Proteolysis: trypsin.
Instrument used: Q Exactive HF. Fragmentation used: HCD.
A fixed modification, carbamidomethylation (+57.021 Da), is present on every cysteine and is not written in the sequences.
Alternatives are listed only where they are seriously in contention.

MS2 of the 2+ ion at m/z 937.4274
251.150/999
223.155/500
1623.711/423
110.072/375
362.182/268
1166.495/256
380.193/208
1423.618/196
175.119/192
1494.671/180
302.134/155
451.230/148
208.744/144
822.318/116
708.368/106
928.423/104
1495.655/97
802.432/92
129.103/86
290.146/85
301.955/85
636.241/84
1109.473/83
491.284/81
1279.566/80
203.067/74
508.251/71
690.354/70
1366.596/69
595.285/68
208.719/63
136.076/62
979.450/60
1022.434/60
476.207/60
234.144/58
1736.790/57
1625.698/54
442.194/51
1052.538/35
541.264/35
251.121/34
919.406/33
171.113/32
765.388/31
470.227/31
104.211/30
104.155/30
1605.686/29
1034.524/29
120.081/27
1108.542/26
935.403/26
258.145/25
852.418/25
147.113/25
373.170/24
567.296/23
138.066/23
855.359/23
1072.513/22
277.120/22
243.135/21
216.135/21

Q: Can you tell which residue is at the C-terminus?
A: Arginine, written R.

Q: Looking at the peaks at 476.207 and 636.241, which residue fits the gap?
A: The spacing of 160.034 matches cysteine (C) with carbamidomethylation, whose residue mass is 160.031.

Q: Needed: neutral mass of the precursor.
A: From (m/z − 1.00728) × 2 we get 1872.840 Da.

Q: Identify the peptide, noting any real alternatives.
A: HLEAGSLGSSLWCGEDR
Certainty: 0.99

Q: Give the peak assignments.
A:
mz,ion
251.150,b2
223.155,a2
1623.711,y15
110.072,Imm-H
362.182,b3-H2O
1166.495,y10
380.193,b3
1423.618,y13
175.119,y1
1494.671,y14
451.230,b4
822.318,y6
708.368,b7
928.423,p-H2O^2
290.146,y2
636.241,y5
1109.473,y9
1279.566,y11
508.251,b5
690.354,b7-H2O
1366.596,y12
595.285,b6
1022.434,y8
476.207,y4
1736.790,y16
1052.538,b11
171.113,int LG
765.388,b8
470.227,b10^2
1605.686,y15-H2O
1034.524,b11-H2O
935.403,y7
258.145,int GSL
852.418,b9
243.135,int LE

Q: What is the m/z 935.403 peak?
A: The ion observed at m/z 935.403 is y7. It represents the last 7 residues (LWCGEDR), charge 1+.